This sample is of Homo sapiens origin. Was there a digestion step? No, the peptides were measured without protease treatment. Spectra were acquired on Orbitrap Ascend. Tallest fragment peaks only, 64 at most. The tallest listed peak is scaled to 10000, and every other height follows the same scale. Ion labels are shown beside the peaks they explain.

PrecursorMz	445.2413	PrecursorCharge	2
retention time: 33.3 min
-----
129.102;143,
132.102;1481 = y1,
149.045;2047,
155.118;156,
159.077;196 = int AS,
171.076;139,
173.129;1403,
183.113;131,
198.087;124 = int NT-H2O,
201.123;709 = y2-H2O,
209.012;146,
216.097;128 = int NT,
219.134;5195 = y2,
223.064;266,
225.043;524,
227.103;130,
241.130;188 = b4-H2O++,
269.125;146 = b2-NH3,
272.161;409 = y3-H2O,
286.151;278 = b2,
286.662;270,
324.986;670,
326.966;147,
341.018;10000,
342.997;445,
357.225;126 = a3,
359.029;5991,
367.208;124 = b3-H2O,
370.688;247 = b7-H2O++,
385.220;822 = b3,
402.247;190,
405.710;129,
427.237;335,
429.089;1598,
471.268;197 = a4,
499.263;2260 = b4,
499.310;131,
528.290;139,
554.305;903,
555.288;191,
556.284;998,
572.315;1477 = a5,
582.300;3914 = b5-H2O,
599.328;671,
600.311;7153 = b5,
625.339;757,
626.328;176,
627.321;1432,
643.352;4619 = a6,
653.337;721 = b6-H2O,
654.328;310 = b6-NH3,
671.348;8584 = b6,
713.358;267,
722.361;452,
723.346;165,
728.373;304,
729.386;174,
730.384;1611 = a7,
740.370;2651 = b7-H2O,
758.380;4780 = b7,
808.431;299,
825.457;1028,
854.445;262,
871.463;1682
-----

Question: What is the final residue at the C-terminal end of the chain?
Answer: Leucine or isoleucine, written L/I.

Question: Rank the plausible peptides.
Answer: REVNTASL [99%]

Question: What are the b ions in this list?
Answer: b2, b3, b4, b5, b6 and b7.

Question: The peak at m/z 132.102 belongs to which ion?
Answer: The peak at m/z 132.102 belongs to y1, i.e. the last residue (L), charge 1+.